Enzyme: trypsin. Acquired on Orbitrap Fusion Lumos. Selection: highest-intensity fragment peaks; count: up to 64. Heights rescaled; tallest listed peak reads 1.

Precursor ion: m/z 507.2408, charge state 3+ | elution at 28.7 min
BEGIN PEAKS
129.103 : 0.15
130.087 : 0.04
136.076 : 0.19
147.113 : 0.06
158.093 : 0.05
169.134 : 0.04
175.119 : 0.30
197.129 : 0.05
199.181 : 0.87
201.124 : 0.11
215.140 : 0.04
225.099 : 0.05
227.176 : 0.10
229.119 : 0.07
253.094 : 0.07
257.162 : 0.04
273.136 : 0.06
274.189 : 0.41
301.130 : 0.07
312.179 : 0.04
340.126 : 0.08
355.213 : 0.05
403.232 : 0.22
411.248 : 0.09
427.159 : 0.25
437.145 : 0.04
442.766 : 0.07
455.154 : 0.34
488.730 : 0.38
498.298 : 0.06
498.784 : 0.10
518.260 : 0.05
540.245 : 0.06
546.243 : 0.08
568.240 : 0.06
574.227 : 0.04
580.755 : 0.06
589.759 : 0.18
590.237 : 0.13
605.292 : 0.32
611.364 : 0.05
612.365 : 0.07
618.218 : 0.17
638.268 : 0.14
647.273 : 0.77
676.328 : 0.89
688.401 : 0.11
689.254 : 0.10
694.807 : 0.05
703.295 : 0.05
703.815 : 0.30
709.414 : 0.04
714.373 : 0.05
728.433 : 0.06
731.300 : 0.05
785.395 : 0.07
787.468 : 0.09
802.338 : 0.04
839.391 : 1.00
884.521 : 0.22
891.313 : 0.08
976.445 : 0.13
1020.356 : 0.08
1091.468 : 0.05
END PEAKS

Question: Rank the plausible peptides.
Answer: LIDSN(deam)HYASDEVR 0.99

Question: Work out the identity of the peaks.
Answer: 175.12 is y(1), 274.19 is y(2), 403.23 is y(3), 518.26 is y(4), 605.29 is y(5), 676.33 is y(6), 839.39 is y(7), 976.45 is y(8), 488.73 is y(8)++, 546.24 is y(9)++, 589.76 is y(10)++, 647.27 is y(11)++, 703.82 is y(12)++, 227.18 is b(2), 158.09 is y(1)-NH3, 257.16 is y(2)-NH3, 580.76 is y(10)-H2O++, 638.27 is y(11)-H2O++, 694.81 is y(12)-H2O++, 199.18 is a(2), 201.12 is int. ID-CO, 225.10 is int. N(deam)H-CO, 229.12 is int. ID, 253.09 is int. N(deam)H, 273.14 is int. HY-CO, 301.13 is int. HY, 340.13 is int. SN(deam)H, 455.15 is int. DSN(deam)H, 136.08 is Y immonium

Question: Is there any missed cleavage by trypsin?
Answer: Count: 0.

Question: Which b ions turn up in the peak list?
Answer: b2.